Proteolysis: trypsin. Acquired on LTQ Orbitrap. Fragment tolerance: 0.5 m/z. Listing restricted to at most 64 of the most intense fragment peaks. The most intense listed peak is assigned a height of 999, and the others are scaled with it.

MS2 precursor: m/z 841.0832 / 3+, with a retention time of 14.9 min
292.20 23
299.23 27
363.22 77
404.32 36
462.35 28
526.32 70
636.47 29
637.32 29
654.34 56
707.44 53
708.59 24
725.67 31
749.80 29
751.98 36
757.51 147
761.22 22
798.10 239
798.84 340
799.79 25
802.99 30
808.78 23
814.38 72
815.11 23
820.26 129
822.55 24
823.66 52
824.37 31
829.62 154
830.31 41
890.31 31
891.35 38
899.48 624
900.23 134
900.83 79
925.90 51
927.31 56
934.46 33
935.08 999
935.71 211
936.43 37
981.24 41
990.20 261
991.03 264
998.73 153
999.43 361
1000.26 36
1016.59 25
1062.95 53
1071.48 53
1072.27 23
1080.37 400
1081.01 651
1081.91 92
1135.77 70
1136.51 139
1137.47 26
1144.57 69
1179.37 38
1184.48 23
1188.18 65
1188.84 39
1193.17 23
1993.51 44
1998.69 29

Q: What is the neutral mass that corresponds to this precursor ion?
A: 2520.228 Da, the result of (m/z minus 1.00728) times 3.

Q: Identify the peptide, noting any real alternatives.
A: M[Oxidation]SQYQADSPPSLALQQQIDRTK
Est. probability: 99%
Other candidates: none in contention

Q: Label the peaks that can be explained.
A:
| m/z | ion |
|---|---|
| 363.22 | b3 |
| 404.32 | y3 |
| 526.32 | b4 |
| 637.32 | b5-NH3 |
| 654.34 | b5 |
| 707.44 | b6-H2O |
| 708.59 | b6-H2O isotope |
| 749.80 | y13++ |
| 757.51 | y20-H2O+++ or y20-NH3+++ |
| 798.10 | y14++ |
| 899.48 | y16++ |
| 927.31 | b8 |
| 934.46 | y17++ |
| 998.73 | y18++ |
| 1016.59 | y8 |
| 1080.37 | y19++ |

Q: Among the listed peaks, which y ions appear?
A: y3, y8, y13, y14, y16, y17, y18 and y19.

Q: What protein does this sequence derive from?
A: Photosystem I reaction center subunit III (psaF, A0A6B9XQR9), residues 53 to 74; number of other genes with the same peptide: 1.